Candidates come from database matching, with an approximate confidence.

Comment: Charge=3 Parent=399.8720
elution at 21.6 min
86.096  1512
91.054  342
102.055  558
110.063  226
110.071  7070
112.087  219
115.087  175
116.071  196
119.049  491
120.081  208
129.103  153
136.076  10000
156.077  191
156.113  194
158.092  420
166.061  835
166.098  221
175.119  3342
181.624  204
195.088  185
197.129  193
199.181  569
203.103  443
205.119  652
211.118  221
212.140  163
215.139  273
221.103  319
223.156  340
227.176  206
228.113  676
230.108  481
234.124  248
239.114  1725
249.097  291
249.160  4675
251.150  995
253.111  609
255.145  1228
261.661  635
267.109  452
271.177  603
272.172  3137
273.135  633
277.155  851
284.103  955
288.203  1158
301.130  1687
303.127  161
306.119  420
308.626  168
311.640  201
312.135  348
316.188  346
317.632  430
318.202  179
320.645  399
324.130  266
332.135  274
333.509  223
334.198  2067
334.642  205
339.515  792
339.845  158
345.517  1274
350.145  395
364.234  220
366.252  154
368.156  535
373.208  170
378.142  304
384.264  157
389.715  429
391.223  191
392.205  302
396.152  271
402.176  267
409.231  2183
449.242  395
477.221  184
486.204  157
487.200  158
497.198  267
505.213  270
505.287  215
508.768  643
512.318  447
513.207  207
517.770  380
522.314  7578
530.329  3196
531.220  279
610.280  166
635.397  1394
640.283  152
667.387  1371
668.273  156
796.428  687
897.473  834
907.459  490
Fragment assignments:
imm(Y): 136.076
imm(H): 110.071
y1: 175.119
y4: 530.329
y5^2+: 334.198
HT internal: 239.114
b2: 301.130
imm(L/I): 86.096
y5: 667.387
y8^3+: 345.517
y2: 288.203
y7: 897.473
y6: 796.428
y8-18^2+: 508.768
a2: 273.135
y2-17: 271.177
LL-28 internal: 199.181
imm(E): 102.055
HTE internal: 368.156
EH internal: 267.109
y4-18: 512.318
y6-18^2+: 389.715
y1-17: 158.092
HTE-18 internal: 350.145
y7^2+: 449.242
y8^2+: 517.770
HT-18 internal: 221.103
EHE-18 internal: 378.142
EH-18 internal: 249.097
b4: 531.220
EHE internal: 396.152
HTEH internal: 505.213
b3: 402.176
TEHE internal: 497.198
HT-28 internal: 211.118
imm(R-17): 112.087
b4-18: 513.207
LL internal: 227.176
b5^2+: 334.642
y3-17: 384.264
b5: 668.273
a5: 640.283
Likeliest peptide: YHTEHELLR
Confidence: 99%
Molecular formula: C53H80N16O16; Error: +0.3 ppm; Matched intensity: 55%; Cleavages seen: 7 of 8; Precursor neutral mass: 1196.594 Da

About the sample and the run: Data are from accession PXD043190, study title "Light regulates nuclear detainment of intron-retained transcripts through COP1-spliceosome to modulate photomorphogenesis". The sample comes from Arabidopsis thaliana. Conditions of this sample: genotype: DCS1 overexpression (YFP tag); treatment: immunoprecipitation bait DCS1 (YFP tag). The peptides come from proteins digested with trypsin. Tandem mass spectra were obtained on Orbitrap Fusion by means of HCD fragmentation.